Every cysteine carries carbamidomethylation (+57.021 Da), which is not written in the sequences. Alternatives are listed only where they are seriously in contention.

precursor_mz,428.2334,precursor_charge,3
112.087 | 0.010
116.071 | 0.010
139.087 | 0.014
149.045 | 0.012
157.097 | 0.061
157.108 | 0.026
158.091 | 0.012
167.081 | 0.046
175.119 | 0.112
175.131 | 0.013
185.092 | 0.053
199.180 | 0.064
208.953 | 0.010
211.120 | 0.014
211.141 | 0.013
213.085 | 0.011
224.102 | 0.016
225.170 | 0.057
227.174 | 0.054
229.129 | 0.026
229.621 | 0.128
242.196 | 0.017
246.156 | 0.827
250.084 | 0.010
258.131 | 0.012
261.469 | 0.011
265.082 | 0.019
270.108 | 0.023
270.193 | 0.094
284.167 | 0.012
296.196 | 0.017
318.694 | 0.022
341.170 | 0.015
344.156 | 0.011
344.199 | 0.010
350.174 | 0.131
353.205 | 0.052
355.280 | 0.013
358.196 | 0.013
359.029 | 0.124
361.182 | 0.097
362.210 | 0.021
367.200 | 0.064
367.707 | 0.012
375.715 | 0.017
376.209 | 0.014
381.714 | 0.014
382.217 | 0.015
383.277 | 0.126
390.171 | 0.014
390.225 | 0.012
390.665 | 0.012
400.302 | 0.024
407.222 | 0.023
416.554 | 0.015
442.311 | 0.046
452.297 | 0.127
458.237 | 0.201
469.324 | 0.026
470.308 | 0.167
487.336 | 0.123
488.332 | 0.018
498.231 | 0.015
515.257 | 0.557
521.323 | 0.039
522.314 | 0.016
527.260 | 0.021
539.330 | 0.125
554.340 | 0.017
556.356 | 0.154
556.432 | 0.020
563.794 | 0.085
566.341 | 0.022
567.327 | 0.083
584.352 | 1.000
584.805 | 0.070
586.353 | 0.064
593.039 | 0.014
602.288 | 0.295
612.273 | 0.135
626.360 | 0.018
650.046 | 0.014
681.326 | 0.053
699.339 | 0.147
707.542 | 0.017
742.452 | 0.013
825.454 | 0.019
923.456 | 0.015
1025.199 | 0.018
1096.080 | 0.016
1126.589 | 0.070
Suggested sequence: RILSNPSGPDAR
Certainty: 99%
Theoretical neutral mass: 1281.6789 Da
Intensity explained: 78%
From protein: Phosphoethanolamine/phosphocholine phosphatase (PHOSPHO1, Q8TCT1)
Precursor neutral mass: 1281.678 Da
Explained peaks: y1 +R = 175.12, y2 +A = 246.16, y3 +D = 361.18, y4 +P = 458.24, y4^2+ = 229.62, y5 +G = 515.26, y5^2+ = 258.13, y6 +S = 602.29, y7 +P = 699.34, y7^2+ = 350.17, y11 = 1126.59, y11^2+ = 563.79, b2 +RI = 270.19, b3 +L = 383.28, b4 +S = 470.31, b5 +N = 584.35, b8 +PSG = 825.45, y1-H2O = 157.11, y1-NH3 = 158.09, y2-NH3 = 229.13, y3-NH3 = 344.16, y5-NH3 = 498.23, y7-H2O = 681.33, y7-H2O^2+ = 341.17, b4-H2O = 452.30, b5-H2O = 566.34, b5-NH3 = 567.33, b5-NH3^2+ = 284.17, b7-H2O^2+ = 375.72, b7-NH3^2+ = 376.21, a2 = 242.20, a3 = 355.28, a4 = 442.31, a5 = 556.36, int(PS-CO) = 157.10, int(PS-H2O) = 167.08, int(PS) = 185.09, int(IL-CO) = 199.18, int(PD) = 213.09, int(IL) = 227.17, int(GPD) = 270.11, immonium R-NH3 = 112.09

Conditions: Sample from Homo sapiens. The digestion used trypsin. Dissociation method: HCD.